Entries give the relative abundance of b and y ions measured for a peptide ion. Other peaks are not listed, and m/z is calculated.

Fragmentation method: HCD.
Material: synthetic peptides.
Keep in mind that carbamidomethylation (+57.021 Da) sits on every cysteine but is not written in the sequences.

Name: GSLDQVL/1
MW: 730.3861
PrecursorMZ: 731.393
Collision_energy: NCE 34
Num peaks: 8
132.102 26 y1
145.061 16 b2
231.170 18 y2
258.145 24 b3
359.229 13 y3
373.172 100 b4
501.230 50 b5
600.299 45 b6

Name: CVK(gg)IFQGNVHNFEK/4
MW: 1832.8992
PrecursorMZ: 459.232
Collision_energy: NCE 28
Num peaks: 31
147.113 27 y1
251.626 13 b3++
260.106 32 b2
276.155 4 y2
308.168 6 b4++
337.666 8 y5++
381.702 9 b5++
387.201 9 y6++
407.200 13 y10+++
423.224 9 y3
444.222 7 y7++
445.731 5 b6++
471.235 2 b11+++
472.733 100 y8++
474.242 3 b7++
502.244 45 b3
525.607 24 y12+++
531.263 2 b8++
536.762 38 y9++
537.267 55 y4
558.630 3 y13+++
610.296 79 y10++
615.328 28 b4
649.327 10 b10++
666.838 14 y11++
674.326 47 y5
762.397 4 b5
773.394 13 y6
887.437 7 y7
944.458 38 y8
1072.517 2 y9

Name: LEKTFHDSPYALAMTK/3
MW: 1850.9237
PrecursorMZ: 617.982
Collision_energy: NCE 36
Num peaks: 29
147.113 66 y1
243.134 59 b2
248.160 100 y2
378.706 9 b6++
379.201 62 y3
436.219 29 b7++
447.741 25 y8++
450.238 69 y4
472.277 14 b4
479.735 16 b8++
563.322 48 y5
609.793 15 b10++
617.300 27 y11++
634.359 78 y6
645.312 32 b11++
690.834 4 y12++
701.854 10 b12++
741.358 13 y13++
756.404 11 b6
797.423 52 y7
805.406 17 y14++
869.927 5 y15++
871.431 6 b7
894.475 66 y8
958.463 16 b8
981.507 40 y9
1096.534 29 y10
1233.593 16 y11
1289.616 16 b11